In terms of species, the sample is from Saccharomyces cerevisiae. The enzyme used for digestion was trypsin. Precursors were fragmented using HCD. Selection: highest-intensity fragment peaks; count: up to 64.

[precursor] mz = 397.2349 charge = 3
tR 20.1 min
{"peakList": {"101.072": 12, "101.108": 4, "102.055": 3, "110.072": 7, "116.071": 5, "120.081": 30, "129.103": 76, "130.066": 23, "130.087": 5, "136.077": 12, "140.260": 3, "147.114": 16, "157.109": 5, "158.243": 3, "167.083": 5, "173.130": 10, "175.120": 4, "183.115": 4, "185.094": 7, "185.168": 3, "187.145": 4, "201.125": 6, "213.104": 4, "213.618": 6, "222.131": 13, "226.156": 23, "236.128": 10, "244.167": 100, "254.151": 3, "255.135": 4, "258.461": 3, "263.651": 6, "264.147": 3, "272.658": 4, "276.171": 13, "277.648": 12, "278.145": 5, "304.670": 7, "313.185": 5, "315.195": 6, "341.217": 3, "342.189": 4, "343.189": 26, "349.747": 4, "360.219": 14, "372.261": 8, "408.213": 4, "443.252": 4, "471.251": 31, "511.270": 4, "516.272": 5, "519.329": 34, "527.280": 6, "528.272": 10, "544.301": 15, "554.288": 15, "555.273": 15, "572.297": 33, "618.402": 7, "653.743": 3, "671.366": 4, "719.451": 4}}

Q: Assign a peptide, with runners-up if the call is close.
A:
1. RWQTVFKPK, 99%

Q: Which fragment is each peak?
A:
ion	m/z
y2+	244.167
y1-H2O+	129.103
y4+	519.329
b4+	572.297
b3+	471.251
imm F	120.081
b2+	343.189
y2-H2O+	226.156
y1+	147.114
a4+	544.301
b4-NH3+	555.273
b4-H2O+	554.288
internal-FK	276.171
imm Q	101.072
b4-H2O++	277.648
b3++	236.128
internal-TV-CO	173.130
y3+	372.261
y5+	618.402
a2+	315.195
internal-TV	201.125
y1-NH3+	130.087
b5+	671.366
y6+	719.451
internal-TV-H2O	183.115
a3+	443.252
imm K	101.108

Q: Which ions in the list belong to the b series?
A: b2, b3, b4 and b5.

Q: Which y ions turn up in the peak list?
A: y1, y2, y3, y4, y5 and y6.

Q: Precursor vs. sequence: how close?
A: The calculated m/z equals 397.2329; accordingly, the error equals +5.1 ppm.

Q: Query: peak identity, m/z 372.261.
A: m/z: 372.261 | Ion: y3+ | Description: the last 3 residues (KPK), charge 1+